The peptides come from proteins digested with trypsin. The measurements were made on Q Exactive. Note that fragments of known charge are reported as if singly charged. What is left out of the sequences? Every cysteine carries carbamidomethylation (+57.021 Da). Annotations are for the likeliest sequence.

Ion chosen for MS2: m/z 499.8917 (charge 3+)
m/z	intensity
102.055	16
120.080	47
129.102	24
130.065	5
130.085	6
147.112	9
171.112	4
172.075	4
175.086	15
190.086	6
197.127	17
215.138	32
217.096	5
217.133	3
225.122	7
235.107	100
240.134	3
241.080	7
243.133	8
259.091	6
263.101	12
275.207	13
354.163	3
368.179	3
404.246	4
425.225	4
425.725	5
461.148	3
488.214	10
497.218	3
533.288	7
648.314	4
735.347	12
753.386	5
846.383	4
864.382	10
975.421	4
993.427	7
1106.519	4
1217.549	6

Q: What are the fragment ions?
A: 147.11 y(1) +K; 275.21 y(2) +K; 404.25 y(3) +E; 533.29 y(4) +E; 648.31 y(5) +D; 735.35 y(6) +S; 368.18 y(6)²⁺; 864.38 y(7) +E; 993.43 y(8) +E; 497.22 y(8)²⁺; 1106.52 y(9) +L; 263.10 b(2) +DF; 129.10 y(1)-H2O; 130.09 y(1)-NH3; 846.38 y(7)-H2O; 975.42 y(8)-H2O; 488.21 y(8)-H2O²⁺; 1217.55 y(10)-H2O; 235.11 a(2); 215.14 internal-EL-CO; 225.12 internal-EL-H2O; 241.08 internal-EE-H2O; 243.13 internal-EL; 259.09 internal-EE; 461.15 internal-EESD; 102.06 Imm-E; 120.08 Imm-F

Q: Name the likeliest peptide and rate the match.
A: DFELEESDEEKK
Assignment confidence: secure

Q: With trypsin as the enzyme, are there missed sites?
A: Yes: after K11 (1 in all).